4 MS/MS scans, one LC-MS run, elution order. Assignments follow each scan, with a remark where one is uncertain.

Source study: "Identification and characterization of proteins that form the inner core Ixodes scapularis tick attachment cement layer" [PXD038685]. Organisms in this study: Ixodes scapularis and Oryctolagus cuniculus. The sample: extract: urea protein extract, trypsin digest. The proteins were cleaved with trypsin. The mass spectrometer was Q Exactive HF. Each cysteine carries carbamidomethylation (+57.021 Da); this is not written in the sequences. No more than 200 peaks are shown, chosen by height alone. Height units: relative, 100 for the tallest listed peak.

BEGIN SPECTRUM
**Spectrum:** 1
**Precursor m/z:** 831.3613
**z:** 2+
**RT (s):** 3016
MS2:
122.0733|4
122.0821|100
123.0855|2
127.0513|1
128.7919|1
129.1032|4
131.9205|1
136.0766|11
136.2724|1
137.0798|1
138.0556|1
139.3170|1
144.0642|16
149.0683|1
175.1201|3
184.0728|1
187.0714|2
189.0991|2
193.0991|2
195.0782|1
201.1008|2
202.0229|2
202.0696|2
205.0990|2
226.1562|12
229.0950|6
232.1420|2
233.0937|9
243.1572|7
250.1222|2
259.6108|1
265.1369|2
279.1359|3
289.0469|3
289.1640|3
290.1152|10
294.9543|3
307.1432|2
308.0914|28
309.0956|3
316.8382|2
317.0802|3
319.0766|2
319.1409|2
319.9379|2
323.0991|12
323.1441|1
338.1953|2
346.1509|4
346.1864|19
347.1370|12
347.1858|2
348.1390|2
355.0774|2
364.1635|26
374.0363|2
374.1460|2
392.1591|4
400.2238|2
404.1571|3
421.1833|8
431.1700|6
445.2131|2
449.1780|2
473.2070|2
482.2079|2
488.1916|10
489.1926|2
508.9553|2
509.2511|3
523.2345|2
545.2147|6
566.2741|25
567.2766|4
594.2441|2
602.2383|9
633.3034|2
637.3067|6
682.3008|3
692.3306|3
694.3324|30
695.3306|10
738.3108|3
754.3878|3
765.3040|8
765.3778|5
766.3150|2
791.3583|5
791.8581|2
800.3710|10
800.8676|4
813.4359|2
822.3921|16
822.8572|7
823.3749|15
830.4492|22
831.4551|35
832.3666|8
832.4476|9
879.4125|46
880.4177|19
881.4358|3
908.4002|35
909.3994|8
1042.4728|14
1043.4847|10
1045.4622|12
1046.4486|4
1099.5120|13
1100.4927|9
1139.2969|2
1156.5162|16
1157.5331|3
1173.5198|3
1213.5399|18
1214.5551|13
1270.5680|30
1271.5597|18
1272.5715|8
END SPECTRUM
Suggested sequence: GYGGGGYGGGGYGGAGAGGGR (80%); else GYGGGGGYGGGYGGAGAGGGR (5%)
These differ by one swap of neighbours.
Ions assigned, assuming the first: 879.41 y11, 1270.57 y16, 364.16 a5, 346.19 y4, 880.42 y11 iso1, 1213.54 y15, 822.39 y10, 136.08 immonium Y, 765.30 b10-H2O, 421.18 a6, 229.10 int GGGG, 431.17 b6-H2O, 392.16 b5, 175.12 y1, 289.16 y3, 374.15 b5-H2O, 232.14 y2, 193.10 a2, 449.18 b6, 250.12 a3, 137.08 immonium Y iso1

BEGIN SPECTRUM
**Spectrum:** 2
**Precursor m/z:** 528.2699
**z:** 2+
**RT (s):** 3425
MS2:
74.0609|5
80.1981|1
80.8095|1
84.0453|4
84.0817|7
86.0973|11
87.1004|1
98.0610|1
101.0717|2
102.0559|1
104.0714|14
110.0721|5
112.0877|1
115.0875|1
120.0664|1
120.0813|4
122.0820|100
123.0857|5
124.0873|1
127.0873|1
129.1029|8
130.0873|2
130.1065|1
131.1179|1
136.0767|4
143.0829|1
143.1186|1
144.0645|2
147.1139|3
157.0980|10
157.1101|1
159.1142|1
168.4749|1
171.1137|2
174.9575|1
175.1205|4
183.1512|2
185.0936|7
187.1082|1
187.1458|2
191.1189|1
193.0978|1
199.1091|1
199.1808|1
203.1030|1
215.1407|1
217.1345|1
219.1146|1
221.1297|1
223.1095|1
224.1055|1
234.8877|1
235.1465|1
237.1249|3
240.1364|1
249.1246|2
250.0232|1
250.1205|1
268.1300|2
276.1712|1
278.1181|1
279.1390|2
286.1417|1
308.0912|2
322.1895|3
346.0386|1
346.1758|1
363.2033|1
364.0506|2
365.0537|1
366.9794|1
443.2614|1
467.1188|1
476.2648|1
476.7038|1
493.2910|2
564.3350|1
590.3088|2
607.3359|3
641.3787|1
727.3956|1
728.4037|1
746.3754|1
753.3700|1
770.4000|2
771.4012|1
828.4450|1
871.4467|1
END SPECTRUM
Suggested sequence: SPTYNK[Carbamyl]FR (75%); else something unlisted (25%)
Ions assigned: 157.10 a2, 185.09 b2, 74.06 immonium T, 136.08 immonium Y, 175.12 y1, 120.08 immonium F, 322.19 y2, 607.34 y4, 590.31 y4-NH3, 268.13 b3-H2O, 770.40 y5, 493.29 y3, 871.45 y6, 286.14 b3, 753.37 y5-NH3, 771.40 y5 iso1, 112.09 immonium R-NH3, 476.26 y3-NH3, 157.11 y1-H2O

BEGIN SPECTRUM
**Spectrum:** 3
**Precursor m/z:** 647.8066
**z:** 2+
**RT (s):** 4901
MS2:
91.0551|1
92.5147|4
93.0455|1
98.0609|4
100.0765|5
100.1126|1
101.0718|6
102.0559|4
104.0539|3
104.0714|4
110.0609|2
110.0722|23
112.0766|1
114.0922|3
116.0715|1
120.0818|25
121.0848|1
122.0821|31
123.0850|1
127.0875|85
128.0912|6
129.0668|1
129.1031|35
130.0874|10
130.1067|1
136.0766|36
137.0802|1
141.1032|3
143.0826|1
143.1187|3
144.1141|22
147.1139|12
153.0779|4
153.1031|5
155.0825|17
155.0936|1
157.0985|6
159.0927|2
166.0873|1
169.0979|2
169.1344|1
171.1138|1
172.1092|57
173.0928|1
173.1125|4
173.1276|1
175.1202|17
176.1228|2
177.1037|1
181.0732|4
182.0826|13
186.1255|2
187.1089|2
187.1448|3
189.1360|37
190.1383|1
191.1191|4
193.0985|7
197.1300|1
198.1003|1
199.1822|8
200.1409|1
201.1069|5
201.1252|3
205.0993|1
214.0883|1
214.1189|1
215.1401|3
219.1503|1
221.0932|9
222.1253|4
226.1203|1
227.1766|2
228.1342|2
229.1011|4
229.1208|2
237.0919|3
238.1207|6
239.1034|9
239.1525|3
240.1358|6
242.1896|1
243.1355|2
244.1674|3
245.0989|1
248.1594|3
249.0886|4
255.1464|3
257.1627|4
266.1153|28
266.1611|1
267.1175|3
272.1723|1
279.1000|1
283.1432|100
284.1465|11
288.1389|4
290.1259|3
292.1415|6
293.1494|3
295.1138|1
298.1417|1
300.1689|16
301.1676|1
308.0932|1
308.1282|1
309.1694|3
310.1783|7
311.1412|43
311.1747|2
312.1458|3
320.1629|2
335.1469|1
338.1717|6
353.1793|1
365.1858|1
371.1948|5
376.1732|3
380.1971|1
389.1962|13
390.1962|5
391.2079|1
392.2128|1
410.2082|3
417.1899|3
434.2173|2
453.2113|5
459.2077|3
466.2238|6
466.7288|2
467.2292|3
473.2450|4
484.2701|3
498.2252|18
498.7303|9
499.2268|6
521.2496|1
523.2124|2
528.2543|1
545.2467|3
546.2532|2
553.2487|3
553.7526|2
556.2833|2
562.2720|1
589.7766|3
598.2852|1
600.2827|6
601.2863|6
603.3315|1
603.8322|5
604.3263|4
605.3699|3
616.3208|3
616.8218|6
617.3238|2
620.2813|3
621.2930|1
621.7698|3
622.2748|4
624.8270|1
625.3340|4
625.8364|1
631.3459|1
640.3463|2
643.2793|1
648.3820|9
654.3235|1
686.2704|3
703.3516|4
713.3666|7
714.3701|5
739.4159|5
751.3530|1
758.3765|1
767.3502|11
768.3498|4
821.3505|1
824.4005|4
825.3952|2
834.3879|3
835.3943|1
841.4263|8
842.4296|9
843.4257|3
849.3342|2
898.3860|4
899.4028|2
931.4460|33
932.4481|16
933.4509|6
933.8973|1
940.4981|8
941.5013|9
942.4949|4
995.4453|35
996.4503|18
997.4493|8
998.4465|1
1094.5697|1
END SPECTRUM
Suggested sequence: K[Carbamyl]QPMFM[Oxidation]YYK (80%); else [Carbamyl]-KQPMFM[Oxidation]YYK (10%)
Positional isomers that this scan does not fully resolve.
Ions assigned, assuming the first: 283.14 b2-NH3, 136.08 immonium Y, 129.10 y1-H2O, 995.45 y7, 931.45 y7-CH4SO, 120.08 immonium F, 144.11 a1, 498.23 y7 2+, 996.45 y7 iso1, 932.45 y7-CH4SO iso1, 300.17 b2, 147.11 y1, 767.35 y5, 284.15 b2-NH3 iso1, 130.09 y1-NH3, 498.73 y7 2+ iso1, 997.45 y7 iso2, 310.18 y2, 101.07 immonium Q, 466.22 y7-CH4SO 2+, 933.45 y7-CH4SO iso2, 338.17 b5 2+, 473.25 y3, 898.39 y6, 703.35 y5-CH4SO, 768.35 y5 iso1, 686.27 int PMFM[Oxidation]Y, 293.15 y2-NH3, 834.39 y6-CH4SO, 104.05 immonium M, 620.28 y4, 376.17 int PMF, 849.33 int PMFM[Oxidation]YY, 556.28 y4-CH4SO, 523.21 int PMFM[Oxidation], 466.73 y7-CH4SO 2+ iso1, 998.45 y7 iso3, 380.20 b3-NH3, 758.38 b6-CH4SO, 130.11 y1-H2O iso1, 137.08 immonium Y iso1, 121.08 immonium F iso1, 272.17 a2, 835.39 y6-CH4SO iso1

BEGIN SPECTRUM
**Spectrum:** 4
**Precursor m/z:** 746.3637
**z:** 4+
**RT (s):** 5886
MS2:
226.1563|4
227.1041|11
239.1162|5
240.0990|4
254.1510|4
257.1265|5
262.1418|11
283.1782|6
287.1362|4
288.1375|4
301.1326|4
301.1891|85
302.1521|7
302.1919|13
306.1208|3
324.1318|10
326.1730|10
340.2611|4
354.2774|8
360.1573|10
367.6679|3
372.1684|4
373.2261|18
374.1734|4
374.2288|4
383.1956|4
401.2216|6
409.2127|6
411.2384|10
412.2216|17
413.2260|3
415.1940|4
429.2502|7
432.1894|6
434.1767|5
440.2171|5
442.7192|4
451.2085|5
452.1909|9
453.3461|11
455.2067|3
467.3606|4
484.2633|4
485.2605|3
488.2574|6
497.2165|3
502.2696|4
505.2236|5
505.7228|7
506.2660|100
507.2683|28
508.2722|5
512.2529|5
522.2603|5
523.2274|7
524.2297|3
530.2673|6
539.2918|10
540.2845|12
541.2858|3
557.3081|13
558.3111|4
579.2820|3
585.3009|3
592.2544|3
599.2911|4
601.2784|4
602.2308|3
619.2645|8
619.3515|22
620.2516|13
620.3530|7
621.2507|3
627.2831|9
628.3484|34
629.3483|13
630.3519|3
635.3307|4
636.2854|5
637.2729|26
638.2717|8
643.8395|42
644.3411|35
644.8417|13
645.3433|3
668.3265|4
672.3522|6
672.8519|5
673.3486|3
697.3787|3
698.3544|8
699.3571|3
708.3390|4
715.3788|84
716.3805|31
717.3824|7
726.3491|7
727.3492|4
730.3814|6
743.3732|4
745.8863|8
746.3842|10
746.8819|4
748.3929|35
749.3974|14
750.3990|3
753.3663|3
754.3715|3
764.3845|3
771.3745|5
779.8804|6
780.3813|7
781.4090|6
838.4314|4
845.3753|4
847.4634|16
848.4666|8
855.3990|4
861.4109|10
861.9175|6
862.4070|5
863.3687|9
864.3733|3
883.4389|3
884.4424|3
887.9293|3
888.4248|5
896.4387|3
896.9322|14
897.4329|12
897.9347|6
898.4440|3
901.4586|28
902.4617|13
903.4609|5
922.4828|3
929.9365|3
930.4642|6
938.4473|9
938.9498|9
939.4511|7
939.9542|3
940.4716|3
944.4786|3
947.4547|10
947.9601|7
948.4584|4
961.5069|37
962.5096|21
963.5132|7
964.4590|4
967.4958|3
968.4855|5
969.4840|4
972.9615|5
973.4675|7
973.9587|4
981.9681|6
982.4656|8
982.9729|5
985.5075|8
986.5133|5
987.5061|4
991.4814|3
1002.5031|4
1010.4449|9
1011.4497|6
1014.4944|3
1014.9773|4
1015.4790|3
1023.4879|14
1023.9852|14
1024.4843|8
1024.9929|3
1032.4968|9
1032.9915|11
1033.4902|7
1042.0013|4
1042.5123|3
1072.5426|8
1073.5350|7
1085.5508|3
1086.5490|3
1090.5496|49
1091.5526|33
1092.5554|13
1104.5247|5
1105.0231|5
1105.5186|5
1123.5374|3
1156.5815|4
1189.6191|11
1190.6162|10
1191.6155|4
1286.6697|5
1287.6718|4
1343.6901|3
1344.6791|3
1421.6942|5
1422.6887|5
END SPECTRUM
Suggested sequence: AN[Deamidated]HQANPEFLNLAHYATSTWSAQQPGK (95%)
Molecular formula: C132H192N38O42
Precursor mass error: +6.7 ppm
Backbone bonds with an ion: 20 of 26
Ions assigned: 301.19 y3, 715.38 y7, 628.35 y6, 716.38 y7 iso1, 901.46 y8, 637.27 b6, 412.22 y4-NH3, 896.93 b16 2+, 302.19 y3 iso1, 629.35 y6 iso1, 557.31 y5, 902.46 y8 iso1, 620.25 b6-NH3, 897.43 b16 2+ iso1, 540.28 y5-NH3, 1032.99 b19-H2O 2+ iso1, 227.10 int PE, 947.45 b17 2+, 324.13 b3, 861.41 b15 2+, 411.24 y4-H2O, 863.37 b8, 1010.44 b9, 938.95 b17-H2O 2+ iso1, 452.19 b4, 1032.50 b19-H2O 2+, 938.45 b17-H2O 2+, 638.27 b6 iso1, 619.26 b6-H2O, 698.35 y7-NH3, 982.47 b18-H2O 2+ iso1, 947.96 b17 2+ iso1, 505.72 b9 2+, 939.45 b17-H2O 2+ iso2, 717.38 y7 iso2, 1033.49 b19-H2O 2+ iso2, 523.23 b5, 429.25 y4, 780.38 b14 2+ iso1, 981.97 b18-H2O 2+, 432.19 b8 2+, 283.18 y3-H2O, 861.92 b15 2+ iso1, 1011.45 b9 iso1, 779.88 b14 2+, 897.93 b16 2+ iso2, 930.46 y17 2+, 257.13 int QQ, 505.22 b5-H2O, 1421.69 b13, 451.21 int HQAN, 888.42 b16-NH3 2+, 434.18 b4-H2O, 771.37 b14-NH3 2+, 903.46 y8 iso2, 982.97 b18-H2O 2+ iso2, 1422.69 b13 iso1, 558.31 y5 iso1, 374.17 int PEF, 1002.50 y9, 415.19 int SAQQ, 442.72 y8-NH3 2+, 948.46 b17 2+ iso2, 287.14 int SAQ, 372.17 int AHY, 301.13 int HY, 288.14 int TW, 699.36 y7-NH3 iso1, 1123.54 b10, 884.44 y8-NH3, 883.44 y8-H2O, 413.23 y4-NH3 iso1, 621.25 b6-NH3 iso1, 497.22 b9-NH3 2+, 939.95 b17-H2O 2+ iso3, 887.93 b16-H2O 2+, 306.12 b3-H2O, 541.29 y5-NH3 iso1, 367.67 b7 2+, 630.35 y6 iso2, 524.23 b5 iso1, 898.44 b16 2+ iso3, 864.37 b8 iso1